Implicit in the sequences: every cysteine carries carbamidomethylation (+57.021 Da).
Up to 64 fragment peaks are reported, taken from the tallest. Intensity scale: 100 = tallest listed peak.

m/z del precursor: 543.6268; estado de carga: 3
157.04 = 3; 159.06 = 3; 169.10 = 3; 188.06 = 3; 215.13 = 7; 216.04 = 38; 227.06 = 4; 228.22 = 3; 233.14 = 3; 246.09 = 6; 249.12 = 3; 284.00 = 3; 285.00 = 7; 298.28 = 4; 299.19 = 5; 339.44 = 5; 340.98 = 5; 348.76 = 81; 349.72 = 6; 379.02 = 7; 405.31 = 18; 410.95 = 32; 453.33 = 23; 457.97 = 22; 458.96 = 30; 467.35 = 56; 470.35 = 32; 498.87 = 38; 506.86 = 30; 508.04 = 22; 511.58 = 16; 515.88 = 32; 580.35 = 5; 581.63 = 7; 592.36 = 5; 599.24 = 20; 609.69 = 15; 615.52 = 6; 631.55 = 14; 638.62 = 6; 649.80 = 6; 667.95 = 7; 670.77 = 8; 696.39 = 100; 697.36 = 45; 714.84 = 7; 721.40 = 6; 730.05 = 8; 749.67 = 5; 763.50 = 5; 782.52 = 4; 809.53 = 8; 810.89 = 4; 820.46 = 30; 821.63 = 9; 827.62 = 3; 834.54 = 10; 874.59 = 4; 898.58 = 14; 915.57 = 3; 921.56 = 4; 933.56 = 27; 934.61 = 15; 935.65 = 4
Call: AVGHINLDLPEPPEK
Probability correct: 99%
Chemical formula: C73H117N19O23
Mass error: +1.0 ppm
Bond coverage: 6 of 14
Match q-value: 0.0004
Observed mass: 1627.859 Da
Order not fixed by the main ion series: A1-V2, G3-N6, L7-D8, P12-K15
Annotated peaks:
m/z 348.76: y6(2+)
m/z 405.31: y7(2+)
m/z 410.95: b8(2+)
m/z 453.33: y4-17
m/z 467.35: b9(2+)
m/z 470.35: y4
m/z 506.86: b10-18(2+)
m/z 515.88: b10(2+)
m/z 580.35: b11(2+)
m/z 592.36: b6
m/z 599.24: y5
m/z 696.39: y6
m/z 697.36: y6 M+1
m/z 730.05: y13(2+)
m/z 809.53: y7
m/z 820.46: b8
m/z 821.63: b8 M+1
m/z 915.57: b9-18
m/z 933.56: b9
m/z 934.61: b9 M+1

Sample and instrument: The biological material was derived from Populus tremula x Populus alba. Experimental condition: strain: INRA 717-1B4; material: leaf; extract: chitin bead affinity pull-down, SDS-PAGE gel slice in-gel tryptic digest. The peptides result from digestion with trypsin. The mass spectrometer used for acquisition was LTQ Orbitrap Velos. Expect fragment mass errors of up to 0.5 m/z.